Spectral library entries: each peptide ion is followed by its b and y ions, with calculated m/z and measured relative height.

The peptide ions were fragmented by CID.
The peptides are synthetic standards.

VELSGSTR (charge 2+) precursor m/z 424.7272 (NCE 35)
175.12 2 y1
229.12 59 b2
254.13 1 y5++
276.17 1 y2
310.67 4 y6++
342.20 17 b3
363.20 2 y3
375.19 2 y7++
420.22 9 y4
429.23 1 b4
486.26 1 b5
507.25 34 y5
573.29 3 b6
620.34 100 y6
674.34 1 b7
749.38 4 y7

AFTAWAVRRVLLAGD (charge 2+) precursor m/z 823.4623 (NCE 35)
262.10 2 y3
320.16 7 b3
372.22 1 y7++
375.19 5 y4
391.20 5 b4
450.27 1 y8++
452.25 4 b8++
488.27 3 y5
530.30 13 b9++
535.33 6 y10++
577.28 8 b5
579.83 17 b10++
587.34 2 y6
628.37 20 y11++
636.37 27 b11++
648.31 14 b6
663.89 23 y12++
692.91 26 b12++
714.41 35 y13++
728.43 24 b13++
743.44 50 y7
747.38 16 b7
756.94 100 b14++
787.94 11 y14++
899.54 3 y8
903.48 12 b8
998.61 2 y9
1059.58 4 b9
1069.65 4 y10
1158.65 3 b10
1255.73 21 y11
1271.74 1 b11
1326.76 4 y12
1384.82 1 b12

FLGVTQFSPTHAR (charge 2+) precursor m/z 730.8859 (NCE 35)
246.16 4 y2
261.16 9 b2
318.18 17 b3
383.21 3 y3
408.21 4 y7++
417.25 9 b4
472.24 4 y8++
484.26 4 y4
518.30 7 b5
522.76 16 y9++
572.30 9 y10++
581.32 59 y5
600.81 64 y11++
646.36 13 b6
657.35 13 y12++
668.35 79 y6
793.42 11 b7
815.42 72 y7
880.46 8 b8
943.47 41 y8
977.51 6 b9
1044.52 100 y9
1078.56 2 b10
1143.59 2 y10
1200.61 18 y11
1215.62 9 b11
1286.65 6 b12
1313.70 2 y12

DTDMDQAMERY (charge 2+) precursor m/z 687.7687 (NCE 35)
217.08 2 b2
332.11 5 b3
335.15 1 y5++
338.18 12 y2
399.18 1 y6++
463.15 4 b4
467.22 12 y3
522.22 6 y8++
578.18 7 b5
579.73 13 y9++
597.23 73 b10++
598.27 14 y4
630.26 5 y10++
669.30 100 y5
706.23 5 b6
777.27 10 b7
797.36 7 y6
908.31 8 b8
912.39 12 y7
1037.35 6 b9
1043.43 3 y8
1158.46 5 y9
1193.46 6 b10
1259.50 1 y10

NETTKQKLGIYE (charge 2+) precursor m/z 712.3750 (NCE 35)
244.09 30 b2
311.12 100 y2
345.14 9 b3
415.72 1 b7++
424.21 5 y3
446.19 5 b4
472.26 1 b8++
481.23 10 y4
489.78 9 y8++
500.77 2 b9++
540.31 16 y9++
557.32 15 b10++
574.28 8 b5
590.83 100 y10++
594.31 16 y5
638.85 43 b11++
655.35 16 y11++
702.34 26 b6
722.41 32 y6
830.44 18 b7
850.47 46 y7
943.52 35 b8
978.56 35 y8
1000.54 15 b9
1079.61 36 y9
1113.63 71 b10
1180.66 26 y10
1276.69 1 b11

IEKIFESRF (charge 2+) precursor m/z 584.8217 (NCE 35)
166.09 4 y1
243.13 10 b2
269.63 1 y4++
316.19 5 b5++
322.19 6 y2
343.17 3 y5++
371.23 12 b3
409.22 27 y3
424.23 4 b7++
463.76 95 y7++
484.31 64 b4
502.28 38 b8++
528.28 23 y8++
538.26 23 y4
631.38 6 b5
685.33 100 y5
760.42 9 b6
798.41 56 y6
847.46 6 b7
926.51 17 y7
1003.56 16 b8
1055.55 3 y8